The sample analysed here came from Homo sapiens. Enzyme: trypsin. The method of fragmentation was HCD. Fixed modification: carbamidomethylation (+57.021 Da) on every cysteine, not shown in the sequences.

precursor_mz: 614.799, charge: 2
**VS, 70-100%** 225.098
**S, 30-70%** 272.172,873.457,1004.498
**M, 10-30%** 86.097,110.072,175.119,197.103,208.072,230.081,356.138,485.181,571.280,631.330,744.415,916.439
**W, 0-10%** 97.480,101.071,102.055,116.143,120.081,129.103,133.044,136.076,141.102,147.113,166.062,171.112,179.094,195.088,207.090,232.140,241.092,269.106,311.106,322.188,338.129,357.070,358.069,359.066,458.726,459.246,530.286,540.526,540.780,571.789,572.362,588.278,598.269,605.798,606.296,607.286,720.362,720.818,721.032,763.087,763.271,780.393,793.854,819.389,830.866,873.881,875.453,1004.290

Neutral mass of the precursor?
1227.583 Da = 2 × (m/z − 1.00728).

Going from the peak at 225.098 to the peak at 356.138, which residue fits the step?
It works out to 131.040, which fits methionine (M) (residue mass 131.040).

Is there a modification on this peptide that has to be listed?
No, none.

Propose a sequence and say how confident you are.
{"SHMELTAHFR": "99%"}

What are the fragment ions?
225.10 b(2); 1004.50 y(8); 873.46 y(7); 356.14 b(3); 744.42 y(6); 631.33 y(5); 86.10 imm. L/I; 571.28 y(9)^2; 175.12 y(1); 110.07 imm. H; 197.10 a(2); 485.18 b(4); 530.29 y(4); 598.27 b(5); 322.19 y(2); 102.06 imm. E; 606.30 prec-H2O^2 iso1; 459.25 y(3); 338.13 b(3)-H2O; 605.80 prec-H2O^2; 269.11 internal-HM; 120.08 imm. F; 207.09 b(2)-H2O

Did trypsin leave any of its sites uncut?
Missed cleavages: none.

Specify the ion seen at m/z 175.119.
What appears at m/z 175.119 is y(1), namely the last residue (R), charge 1+.

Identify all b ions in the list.
b2, b3, b4 and b5.

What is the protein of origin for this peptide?
E3 SUMO-protein ligase ZNF451 (ZNF451, Q9Y4E5), residues 326 to 335.